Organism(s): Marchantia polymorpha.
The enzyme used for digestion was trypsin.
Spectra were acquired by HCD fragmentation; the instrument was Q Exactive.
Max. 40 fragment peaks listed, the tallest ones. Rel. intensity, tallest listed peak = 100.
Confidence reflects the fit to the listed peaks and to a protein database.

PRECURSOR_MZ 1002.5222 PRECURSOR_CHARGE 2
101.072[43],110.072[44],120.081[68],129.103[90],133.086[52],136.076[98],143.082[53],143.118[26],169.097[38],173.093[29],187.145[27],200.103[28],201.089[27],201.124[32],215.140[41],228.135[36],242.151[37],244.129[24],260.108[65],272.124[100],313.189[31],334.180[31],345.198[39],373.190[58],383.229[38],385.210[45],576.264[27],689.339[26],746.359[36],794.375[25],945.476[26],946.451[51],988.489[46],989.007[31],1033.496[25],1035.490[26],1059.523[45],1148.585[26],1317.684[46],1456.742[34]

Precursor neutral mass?
2003.030 Da, from (m/z − 1.00728) × 2.

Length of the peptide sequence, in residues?
19 amino acid residues.

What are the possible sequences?
AAEIYGLNILAEGIQDDKA
How sure: 0.99

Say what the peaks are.
immonium Q 101.072, immonium Y 136.076, b2 143.082, y2-NH3 201.124, a3 244.129, b3 272.124, b4 385.210, y5 576.264, y6 689.339, y7 746.359, y9 946.451, y10 1059.523, y14 1456.742

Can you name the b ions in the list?
b2, b3 and b4.

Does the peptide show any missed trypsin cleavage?
The count is 1, after K18.

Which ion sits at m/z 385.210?
The peak at m/z 385.210 comes from b4, that is, the first 4 residues (AAEI), charge 1+.